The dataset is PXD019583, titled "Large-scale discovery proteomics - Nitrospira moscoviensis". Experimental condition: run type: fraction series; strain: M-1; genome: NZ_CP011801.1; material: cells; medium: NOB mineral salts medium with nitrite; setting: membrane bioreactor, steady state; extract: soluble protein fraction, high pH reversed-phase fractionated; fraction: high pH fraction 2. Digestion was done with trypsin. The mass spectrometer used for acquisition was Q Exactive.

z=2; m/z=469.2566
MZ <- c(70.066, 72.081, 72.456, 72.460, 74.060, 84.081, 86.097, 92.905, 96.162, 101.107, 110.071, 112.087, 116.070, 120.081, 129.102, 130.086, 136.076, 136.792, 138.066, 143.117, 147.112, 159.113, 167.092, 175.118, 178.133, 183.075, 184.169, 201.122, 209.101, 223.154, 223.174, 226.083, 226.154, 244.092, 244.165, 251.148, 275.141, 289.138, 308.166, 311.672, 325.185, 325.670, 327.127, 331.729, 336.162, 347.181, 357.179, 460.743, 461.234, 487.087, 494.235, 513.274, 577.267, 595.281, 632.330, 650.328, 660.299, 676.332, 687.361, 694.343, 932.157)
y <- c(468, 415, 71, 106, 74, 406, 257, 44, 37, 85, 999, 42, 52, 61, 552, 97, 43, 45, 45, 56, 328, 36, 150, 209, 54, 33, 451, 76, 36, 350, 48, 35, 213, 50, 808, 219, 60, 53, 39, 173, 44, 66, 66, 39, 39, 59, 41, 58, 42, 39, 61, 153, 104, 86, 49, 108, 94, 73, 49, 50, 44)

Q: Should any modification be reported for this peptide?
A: No modification to report.

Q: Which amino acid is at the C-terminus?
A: Lysine, written K.

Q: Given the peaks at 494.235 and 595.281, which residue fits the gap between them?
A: The spacing comes out at 101.046. That corresponds to threonine (T), residue mass 101.048.

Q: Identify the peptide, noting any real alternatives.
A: HINETVPK
Est. probability: 99%

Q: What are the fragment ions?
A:
  70.066 Imm-P
  72.081 Imm-V
  74.060 Imm-T
  84.081 Imm-K-NH3
  86.097 Imm-L/I
  101.107 Imm-K
  110.071 Imm-H
  129.102 y1-H2O+
  130.086 y1-NH3+
  147.112 y1+
  201.122 int. TV
  223.154 a2+
  226.083 int. NE-H2O
  226.154 y2-H2O+
  244.092 int. NE
  244.165 y2+
  251.148 b2+
  289.138 b5-H2O++
  347.181 b3-H2O+
  460.743 prec-NH3++
  494.235 b4+
  577.267 b5-H2O+
  595.281 b5+
  676.332 b6-H2O+
  687.361 y6+
  694.343 b6+

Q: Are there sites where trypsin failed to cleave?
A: Zero.

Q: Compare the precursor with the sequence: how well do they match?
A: Calculated m/z: 469.2587; error: -4.5 ppm.